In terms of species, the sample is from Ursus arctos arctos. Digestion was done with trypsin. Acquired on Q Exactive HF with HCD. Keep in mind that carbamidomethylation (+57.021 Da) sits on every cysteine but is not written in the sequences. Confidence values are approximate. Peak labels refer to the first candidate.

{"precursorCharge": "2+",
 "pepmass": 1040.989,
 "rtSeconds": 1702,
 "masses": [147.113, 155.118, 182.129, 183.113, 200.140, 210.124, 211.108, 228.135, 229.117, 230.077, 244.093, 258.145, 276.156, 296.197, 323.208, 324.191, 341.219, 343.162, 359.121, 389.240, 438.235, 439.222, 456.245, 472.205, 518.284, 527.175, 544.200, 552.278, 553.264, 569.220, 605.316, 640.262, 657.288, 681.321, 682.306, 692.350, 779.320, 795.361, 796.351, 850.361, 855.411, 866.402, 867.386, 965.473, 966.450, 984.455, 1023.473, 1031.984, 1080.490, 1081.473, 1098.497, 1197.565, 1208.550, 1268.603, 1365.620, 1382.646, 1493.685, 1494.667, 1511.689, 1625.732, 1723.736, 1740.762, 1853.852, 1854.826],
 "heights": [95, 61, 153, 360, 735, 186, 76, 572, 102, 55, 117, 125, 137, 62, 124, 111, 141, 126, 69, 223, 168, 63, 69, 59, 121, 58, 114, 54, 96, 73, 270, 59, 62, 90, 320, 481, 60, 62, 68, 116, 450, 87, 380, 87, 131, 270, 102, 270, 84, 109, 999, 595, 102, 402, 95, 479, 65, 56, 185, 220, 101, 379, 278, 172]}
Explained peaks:
mz,ion
1098.497,y9
200.140,a2
1197.565,y10
228.135,b2
692.350,y6
1382.646,y12
855.411,y7
1268.603,y11
867.386,b8-17
1740.762,y15
682.306,b6-17
1853.852,y16
984.455,y8
1031.984,precursor-18^2
605.316,y5
389.240,y3
1625.732,y14
210.124,b2-18
1511.689,y13
438.235,b4-18
341.219,b3
276.156,y2
966.450,b9-17
343.162,int(IDN)
258.145,y2-18
323.208,b3-18
518.284,y4
244.093,int(NE)
324.191,b3-17
1081.473,y9-17
1208.550,b11-18
229.117,int(ID)
1723.736,y15-17
553.264,b5-17
147.113,y1
1365.620,y12-17
681.321,b6-18
866.402,b8-18
965.473,b9-18
1080.490,b10-17
211.108,b2-17
359.121,int(DNE)
456.245,b4
796.351,b7-17
1493.685,y13-18
439.222,b4-17
795.361,b7-18
472.205,int(IDNE)
1494.667,y13-17
230.077,int(DN)
552.278,b5-18
Possible peptides:
- QVIDNENAVNEYSSELEK | 99%
Modifications: none | Formula: C87H137N23O36 | Calculated monoisotopic mass: 2079.9597 Da | Backbone bonds with an ion: 16 of 17 | Precursor neutral mass: 2079.963 Da | Order not fixed by the main ion series: Q1-V2